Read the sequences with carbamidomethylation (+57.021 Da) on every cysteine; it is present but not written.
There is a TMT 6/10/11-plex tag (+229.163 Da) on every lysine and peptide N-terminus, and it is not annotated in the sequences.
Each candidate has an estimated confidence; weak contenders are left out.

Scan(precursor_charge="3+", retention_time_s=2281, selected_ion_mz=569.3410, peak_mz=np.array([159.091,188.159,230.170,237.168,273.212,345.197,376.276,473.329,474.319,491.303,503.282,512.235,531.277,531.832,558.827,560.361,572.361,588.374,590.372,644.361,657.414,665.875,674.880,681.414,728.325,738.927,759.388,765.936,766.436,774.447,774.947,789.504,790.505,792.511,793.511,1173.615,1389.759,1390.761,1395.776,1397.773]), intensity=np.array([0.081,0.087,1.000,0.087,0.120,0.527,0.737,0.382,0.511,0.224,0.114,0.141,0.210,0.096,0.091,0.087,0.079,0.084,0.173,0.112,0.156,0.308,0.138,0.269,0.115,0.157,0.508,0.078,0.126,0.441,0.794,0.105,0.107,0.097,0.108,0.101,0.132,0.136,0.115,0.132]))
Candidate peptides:
* DWLDKVDK, 99%
Modifications: only the fixed ones
Share of listed intensity explained: 57%
Protein match: Spectrin beta chain, non-erythrocytic 2 (Sptbn2, Q9QWN8)
Measured neutral mass: 1705.001 Da
Peak annotations: 376.276 y1 +K, 491.303 y2 +D, 590.372 y3 +V, 474.319 y4++ +K, 531.832 y5++ +D, 588.374 y6++ +L, 681.414 y7++ +W, 345.197 b1 +D, 531.277 b2 +W, 644.361 b3 +L, 759.388 b4 +D, 558.827 b5++ +K, 665.875 b7++ +VD, 572.361 y3-H2O, 503.282 a2, 159.091 imm(W), 230.170 intact tag

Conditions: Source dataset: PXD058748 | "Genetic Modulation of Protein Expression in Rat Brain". The sample is from Rattus norvegicus. The sample: material: whole brain. Proteolysis was carried out with trypsin. The mass spectrometer used was Orbitrap Fusion, with HCD as the fragmentation method.